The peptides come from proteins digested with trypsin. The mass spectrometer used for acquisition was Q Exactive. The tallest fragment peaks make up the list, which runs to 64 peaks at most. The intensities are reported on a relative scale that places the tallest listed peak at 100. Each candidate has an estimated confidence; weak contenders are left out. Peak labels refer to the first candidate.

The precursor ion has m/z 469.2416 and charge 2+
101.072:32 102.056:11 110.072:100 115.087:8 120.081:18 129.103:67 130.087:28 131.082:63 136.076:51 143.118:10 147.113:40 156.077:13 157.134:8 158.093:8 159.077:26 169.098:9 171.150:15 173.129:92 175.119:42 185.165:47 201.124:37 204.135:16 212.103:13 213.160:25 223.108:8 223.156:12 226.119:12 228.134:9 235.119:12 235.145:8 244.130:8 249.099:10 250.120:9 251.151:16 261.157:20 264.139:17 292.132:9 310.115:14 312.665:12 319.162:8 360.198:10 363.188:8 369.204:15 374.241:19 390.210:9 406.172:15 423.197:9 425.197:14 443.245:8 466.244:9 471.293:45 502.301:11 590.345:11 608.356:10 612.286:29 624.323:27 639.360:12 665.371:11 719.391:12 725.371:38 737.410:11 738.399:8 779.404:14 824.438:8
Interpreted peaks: Q immonium 101.07, y1-H2O+ 129.10, y1-NH3+ 130.09, a2+ 131.08, Y immonium 136.08, y1+ 147.11, b2+ 159.08, y2-NH3+ 244.13, y2+ 261.16, y3+ 374.24, y6++ 390.21, NYQ internal 406.17, y4+ 502.30, y5+ 665.37, y6+ 779.40
Best match: SANYQINK
Assignment confidence: toss-up
Not ruled out: SANYQLNK [toss-up]
Leucine and isoleucine cannot be told apart here.